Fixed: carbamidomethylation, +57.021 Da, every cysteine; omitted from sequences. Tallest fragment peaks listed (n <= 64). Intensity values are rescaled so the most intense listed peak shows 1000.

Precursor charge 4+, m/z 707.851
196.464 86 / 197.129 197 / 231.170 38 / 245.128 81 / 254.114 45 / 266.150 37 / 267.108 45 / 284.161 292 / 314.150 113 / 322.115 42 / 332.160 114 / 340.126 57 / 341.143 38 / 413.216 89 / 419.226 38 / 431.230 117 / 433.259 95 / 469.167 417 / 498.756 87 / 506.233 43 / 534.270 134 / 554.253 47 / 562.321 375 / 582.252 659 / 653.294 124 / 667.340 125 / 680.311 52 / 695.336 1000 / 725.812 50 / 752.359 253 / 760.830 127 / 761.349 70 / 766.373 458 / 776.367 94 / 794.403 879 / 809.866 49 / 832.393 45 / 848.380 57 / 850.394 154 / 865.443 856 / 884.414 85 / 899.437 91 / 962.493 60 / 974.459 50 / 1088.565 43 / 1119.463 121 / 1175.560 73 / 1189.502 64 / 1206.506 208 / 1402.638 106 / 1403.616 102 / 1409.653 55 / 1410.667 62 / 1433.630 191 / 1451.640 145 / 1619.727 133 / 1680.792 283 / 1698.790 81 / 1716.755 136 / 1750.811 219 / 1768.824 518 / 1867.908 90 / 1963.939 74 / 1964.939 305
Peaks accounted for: 695.336 = b6, 794.403 = b7, 865.443 = b8, 582.252 = b5, 469.167 = b4, 562.321 = y5, 284.161 = int. PVS, 1680.792 = y17, 197.129 = int. PV, 667.340 = a6, 431.230 = int. PFSV, 332.160 = int. PFS, 314.150 = int. PFS-H2O, 884.414 = y18^2, 245.128 = int. PF, 1963.939 = y20, 1175.560 = y12, 962.493 = b9, 340.126 = b3, 554.253 = a5, 267.108 = int. HE, 506.233 = int. PSSPH, 322.115 = b3-H2O, 231.170 = y2, 266.150 = int. PVS-H2O
Peptide call: SDHELLVAPVSPSSPHSSSGGHTPFSVL
Est. probability: 90%
Theoretical neutral mass: 2827.3777 Da
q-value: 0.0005
Source protein: Peptidase M20 dimerisation domain-containing protein (SMACR_08404, A0A8S8ZI54)
Protein's organism: Sordaria macrospora
Observed mass: 2827.375 Da
Residues the ladder does not order: S1-H3, P12-H16, S17-T23, P24-S26, V27-L28

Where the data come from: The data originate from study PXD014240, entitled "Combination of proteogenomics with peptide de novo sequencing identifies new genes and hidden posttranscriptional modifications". The sample was sourced from Sordaria macrospora. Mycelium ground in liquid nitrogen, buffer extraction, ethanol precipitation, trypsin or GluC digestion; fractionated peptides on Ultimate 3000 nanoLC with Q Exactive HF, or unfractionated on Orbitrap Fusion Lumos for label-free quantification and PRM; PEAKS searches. Sample conditions: strain: R19027 (wild type); genotype: wild type; genome: PRJNA391581; material: mycelium; time: 7 days; medium: BMM liquid medium; method: trypsin digestion, pH 8. Protease for the digest: trypsin.